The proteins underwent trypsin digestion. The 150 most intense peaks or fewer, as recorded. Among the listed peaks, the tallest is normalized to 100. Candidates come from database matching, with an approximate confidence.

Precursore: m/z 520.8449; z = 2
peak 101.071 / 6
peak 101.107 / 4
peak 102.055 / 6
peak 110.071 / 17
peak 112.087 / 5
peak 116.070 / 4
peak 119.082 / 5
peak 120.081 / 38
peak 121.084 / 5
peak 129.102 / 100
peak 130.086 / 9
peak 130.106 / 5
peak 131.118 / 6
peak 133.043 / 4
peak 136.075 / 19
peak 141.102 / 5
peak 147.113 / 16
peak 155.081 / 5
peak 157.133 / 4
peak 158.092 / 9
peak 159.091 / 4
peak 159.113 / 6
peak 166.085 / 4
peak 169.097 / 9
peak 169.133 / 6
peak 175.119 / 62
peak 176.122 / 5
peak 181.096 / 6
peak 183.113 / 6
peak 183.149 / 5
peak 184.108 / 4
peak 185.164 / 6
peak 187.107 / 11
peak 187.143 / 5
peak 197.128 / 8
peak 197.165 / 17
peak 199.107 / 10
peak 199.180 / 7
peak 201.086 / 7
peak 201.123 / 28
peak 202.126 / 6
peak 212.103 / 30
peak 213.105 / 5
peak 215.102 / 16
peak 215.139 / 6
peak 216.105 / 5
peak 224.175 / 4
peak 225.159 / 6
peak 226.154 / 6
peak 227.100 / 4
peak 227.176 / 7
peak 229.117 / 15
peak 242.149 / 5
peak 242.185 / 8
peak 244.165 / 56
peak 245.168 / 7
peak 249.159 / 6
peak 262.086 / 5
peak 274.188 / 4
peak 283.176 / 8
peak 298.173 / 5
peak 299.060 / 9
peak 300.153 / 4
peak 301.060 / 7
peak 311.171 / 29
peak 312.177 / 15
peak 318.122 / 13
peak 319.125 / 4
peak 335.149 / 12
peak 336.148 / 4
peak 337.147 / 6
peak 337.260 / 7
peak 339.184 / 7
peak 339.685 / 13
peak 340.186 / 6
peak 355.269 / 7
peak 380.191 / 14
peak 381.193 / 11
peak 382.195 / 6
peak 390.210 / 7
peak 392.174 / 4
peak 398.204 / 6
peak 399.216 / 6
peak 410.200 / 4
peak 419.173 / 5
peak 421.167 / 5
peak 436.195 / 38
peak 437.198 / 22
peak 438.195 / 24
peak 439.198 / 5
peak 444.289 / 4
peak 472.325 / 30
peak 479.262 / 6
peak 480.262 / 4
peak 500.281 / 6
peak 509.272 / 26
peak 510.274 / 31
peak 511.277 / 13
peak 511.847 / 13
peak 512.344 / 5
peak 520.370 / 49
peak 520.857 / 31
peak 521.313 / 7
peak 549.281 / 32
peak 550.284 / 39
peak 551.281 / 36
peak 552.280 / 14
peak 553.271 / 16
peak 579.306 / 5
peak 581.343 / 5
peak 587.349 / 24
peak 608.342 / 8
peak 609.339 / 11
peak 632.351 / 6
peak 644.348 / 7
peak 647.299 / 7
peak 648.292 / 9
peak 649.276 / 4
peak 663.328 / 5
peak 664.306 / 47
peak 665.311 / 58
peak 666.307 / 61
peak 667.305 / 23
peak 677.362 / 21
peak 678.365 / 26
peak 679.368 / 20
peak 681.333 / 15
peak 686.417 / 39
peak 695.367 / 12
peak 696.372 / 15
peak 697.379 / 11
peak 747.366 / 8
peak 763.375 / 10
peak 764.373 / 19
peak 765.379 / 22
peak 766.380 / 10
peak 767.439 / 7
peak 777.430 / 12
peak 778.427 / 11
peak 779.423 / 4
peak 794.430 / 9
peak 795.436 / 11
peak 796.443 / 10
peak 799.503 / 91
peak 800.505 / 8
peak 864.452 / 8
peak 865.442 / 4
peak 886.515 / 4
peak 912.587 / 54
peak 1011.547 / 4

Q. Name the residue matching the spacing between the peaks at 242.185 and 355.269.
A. The observed gap, 113.084, agrees with the residue mass of leucine or isoleucine (L/I), 113.084.

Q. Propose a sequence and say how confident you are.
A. KLLVDAILR
ID confidence: 0.99

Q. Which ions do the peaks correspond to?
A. 175.119 = y1 +R, 472.325 = y4 +AIL, 587.349 = y5 +D, 686.417 = y6 +V, 799.503 = y7 +L, 912.587 = y8 +L, 242.185 = b2 +KL, 355.269 = b3 +L, 158.092 = y1-17, 224.175 = b2-18, 225.159 = b2-17, 337.260 = b3-18, 101.107 = a1, 300.153 = internal-DAI, 112.087 = R-17 immonium, 176.122 = y1 M+1, 800.505 = y7 M+1
Looks chimeric with: VPTPNVSVVDLTC[+57.0215]R (3+, m/z 519.61): 197.128 = b2, 298.173 = b3, 335.149 = y2, 436.195 = y3, 509.272 = b5, 549.281 = y4, 608.342 = b6, 664.306 = y5, 695.367 = b7, 763.375 = y6